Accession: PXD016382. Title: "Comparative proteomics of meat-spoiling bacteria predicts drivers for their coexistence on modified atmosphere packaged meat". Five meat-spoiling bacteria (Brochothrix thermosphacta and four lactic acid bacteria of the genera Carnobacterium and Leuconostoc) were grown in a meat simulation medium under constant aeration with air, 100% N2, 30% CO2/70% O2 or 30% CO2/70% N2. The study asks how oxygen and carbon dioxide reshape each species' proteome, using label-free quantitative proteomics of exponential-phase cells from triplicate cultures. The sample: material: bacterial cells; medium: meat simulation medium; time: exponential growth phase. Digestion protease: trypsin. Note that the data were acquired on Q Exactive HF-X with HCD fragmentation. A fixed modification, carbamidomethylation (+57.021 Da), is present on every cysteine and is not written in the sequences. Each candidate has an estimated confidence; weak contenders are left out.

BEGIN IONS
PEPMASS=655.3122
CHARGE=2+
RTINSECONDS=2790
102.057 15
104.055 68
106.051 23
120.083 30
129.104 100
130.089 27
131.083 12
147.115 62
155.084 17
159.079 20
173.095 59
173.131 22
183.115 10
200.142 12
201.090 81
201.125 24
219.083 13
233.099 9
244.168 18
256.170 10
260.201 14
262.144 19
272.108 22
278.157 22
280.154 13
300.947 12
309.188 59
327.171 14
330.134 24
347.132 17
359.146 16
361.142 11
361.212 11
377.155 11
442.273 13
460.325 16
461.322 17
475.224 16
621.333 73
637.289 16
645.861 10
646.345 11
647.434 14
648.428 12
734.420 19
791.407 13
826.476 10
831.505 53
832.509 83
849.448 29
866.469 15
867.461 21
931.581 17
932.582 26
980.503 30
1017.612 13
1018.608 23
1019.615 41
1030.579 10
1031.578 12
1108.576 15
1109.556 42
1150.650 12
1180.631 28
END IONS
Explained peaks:
mz,ion
102.057,immonium E
104.055,immonium M
129.104,y_1-H2O
130.089,y_1-NH3
147.115,y_1
173.095,a_2
201.090,b_2
262.144,y_2
330.134,b_3
361.212,y_3
475.224,int. PYVD
621.333,y_5
734.420,y_6
849.448,y_7
Sequence: AEEMDLPYVDK
Reliability: 0.99
Elemental formula: C57H88N12O21S
Bonds covered: 8 of 10
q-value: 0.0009
Protein: Fe-S cluster assembly protein SufD (sufD, A0A1D2LDN5)
Species: Brochothrix thermosphacta
Order not fixed by the main ion series: A1-E2, P7-Y8